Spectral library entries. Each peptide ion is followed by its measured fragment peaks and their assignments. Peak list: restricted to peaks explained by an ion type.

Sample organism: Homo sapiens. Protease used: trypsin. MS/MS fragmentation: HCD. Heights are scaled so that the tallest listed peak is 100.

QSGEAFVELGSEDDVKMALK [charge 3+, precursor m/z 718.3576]
MZ 101.072 INT 31.2 [a1];
MZ 102.056 INT 48.4 [imm. E];
MZ 120.082 INT 52.1 [imm. F];
MZ 129.103 INT 47.1 [y1-H2O];
MZ 147.114 INT 38.6 [y1];
MZ 187.073 INT 69.8 [int(GE)];
MZ 201.124 INT 31.4 [int(VE-CO)];
MZ 216.100 INT 37.6 [b2];
MZ 229.120 INT 38.3 [int(VE)];
MZ 258.110 INT 51.0 [int(GEA)];
MZ 385.138 INT 52.5 [b4-NH3];
MZ 456.176 INT 67.8 [b5-NH3];
MZ 590.375 INT 25.3 [y5];
MZ 596.800 INT 49.9 [y11++];
MZ 602.259 INT 44.0 [b6-H2O];
MZ 603.249 INT 38.3 [b6-NH3];
MZ 653.343 INT 52.8 [y12++];
MZ 701.330 INT 34.4 [b7-H2O];
MZ 708.861 INT 27.5 [y13-H2O++];
MZ 712.354 INT 51.3 [precursor-H2O+++];
MZ 767.400 INT 40.7 [y14++];
MZ 830.367 INT 55.2 [b8-H2O];
MZ 831.361 INT 26.0 [b8-NH3];
MZ 840.934 INT 29.7 [y15++];
MZ 919.494 INT 32.6 [y8];
MZ 1048.540 INT 26.3 [y9];
MZ 1135.577 INT 30.8 [y10];
MZ 1192.598 INT 100.0 [y11];
MZ 1305.688 INT 30.4 [y12];
MZ 1434.726 INT 23.6 [y13]
ID confidence: confident